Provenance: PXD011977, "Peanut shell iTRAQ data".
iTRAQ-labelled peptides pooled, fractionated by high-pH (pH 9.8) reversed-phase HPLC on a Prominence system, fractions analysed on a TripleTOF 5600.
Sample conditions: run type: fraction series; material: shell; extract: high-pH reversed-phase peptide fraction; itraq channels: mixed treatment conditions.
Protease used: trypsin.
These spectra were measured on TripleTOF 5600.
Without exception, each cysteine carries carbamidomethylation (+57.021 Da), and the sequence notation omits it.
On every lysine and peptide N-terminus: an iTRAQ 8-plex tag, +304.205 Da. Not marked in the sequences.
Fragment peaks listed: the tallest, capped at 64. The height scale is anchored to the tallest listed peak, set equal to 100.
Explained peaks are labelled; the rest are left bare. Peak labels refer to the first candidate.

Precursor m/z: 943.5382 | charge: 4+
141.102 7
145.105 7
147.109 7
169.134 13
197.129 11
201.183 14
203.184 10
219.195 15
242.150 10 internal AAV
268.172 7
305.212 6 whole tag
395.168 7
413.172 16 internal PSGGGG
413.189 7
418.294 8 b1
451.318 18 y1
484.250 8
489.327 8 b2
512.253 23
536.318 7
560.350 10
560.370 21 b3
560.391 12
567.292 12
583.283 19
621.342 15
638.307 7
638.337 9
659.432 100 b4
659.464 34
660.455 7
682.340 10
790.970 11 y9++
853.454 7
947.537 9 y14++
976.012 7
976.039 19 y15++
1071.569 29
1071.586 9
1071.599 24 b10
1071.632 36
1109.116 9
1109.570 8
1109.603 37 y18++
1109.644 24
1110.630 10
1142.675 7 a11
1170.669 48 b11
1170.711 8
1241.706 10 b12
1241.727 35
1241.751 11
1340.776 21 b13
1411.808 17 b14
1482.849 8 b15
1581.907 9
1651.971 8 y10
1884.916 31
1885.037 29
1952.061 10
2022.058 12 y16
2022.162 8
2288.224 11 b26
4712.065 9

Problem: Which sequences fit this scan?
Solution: LAAVPSGGGGVAVAAAPVAGGGGAAPAAEAKEEK (confidence 99%)

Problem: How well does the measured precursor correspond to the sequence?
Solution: The theoretical m/z is 943.5346, which gives an error of +3.8 ppm.

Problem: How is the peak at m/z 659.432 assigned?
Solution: m/z 659.432 represents b4, namely the first 4 residues (LAAV), charge 1+.